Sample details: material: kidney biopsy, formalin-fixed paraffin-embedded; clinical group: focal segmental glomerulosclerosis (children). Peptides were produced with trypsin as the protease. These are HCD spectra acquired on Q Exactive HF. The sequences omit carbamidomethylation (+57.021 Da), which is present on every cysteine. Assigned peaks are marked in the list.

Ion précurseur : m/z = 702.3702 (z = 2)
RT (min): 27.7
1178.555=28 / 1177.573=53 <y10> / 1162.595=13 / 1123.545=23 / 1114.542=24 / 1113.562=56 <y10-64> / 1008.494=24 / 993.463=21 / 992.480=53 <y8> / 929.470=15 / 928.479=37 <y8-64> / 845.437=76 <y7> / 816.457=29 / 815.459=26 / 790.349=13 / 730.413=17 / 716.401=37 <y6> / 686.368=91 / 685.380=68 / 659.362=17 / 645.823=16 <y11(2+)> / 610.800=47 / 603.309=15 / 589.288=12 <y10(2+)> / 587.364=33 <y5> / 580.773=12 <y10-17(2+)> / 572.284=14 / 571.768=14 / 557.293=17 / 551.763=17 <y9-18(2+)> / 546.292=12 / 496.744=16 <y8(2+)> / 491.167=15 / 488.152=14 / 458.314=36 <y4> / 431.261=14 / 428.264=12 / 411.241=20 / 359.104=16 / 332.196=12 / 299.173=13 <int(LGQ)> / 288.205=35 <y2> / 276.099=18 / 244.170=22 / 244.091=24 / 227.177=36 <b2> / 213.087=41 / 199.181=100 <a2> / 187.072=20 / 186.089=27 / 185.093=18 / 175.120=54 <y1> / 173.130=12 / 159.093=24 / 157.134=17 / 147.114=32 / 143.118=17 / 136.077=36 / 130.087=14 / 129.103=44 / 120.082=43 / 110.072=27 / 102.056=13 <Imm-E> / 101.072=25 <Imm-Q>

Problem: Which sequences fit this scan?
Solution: LLGQM[Oxidation]EEEGILR, very high, 99%
Probable co-eluting peptide: LAPDYDALDVANK/2 at m/z 702.86, with 147.114 [y1]; 332.196 [y3]; 431.261 [y4]; 546.292 [y5]; 730.413 [y7]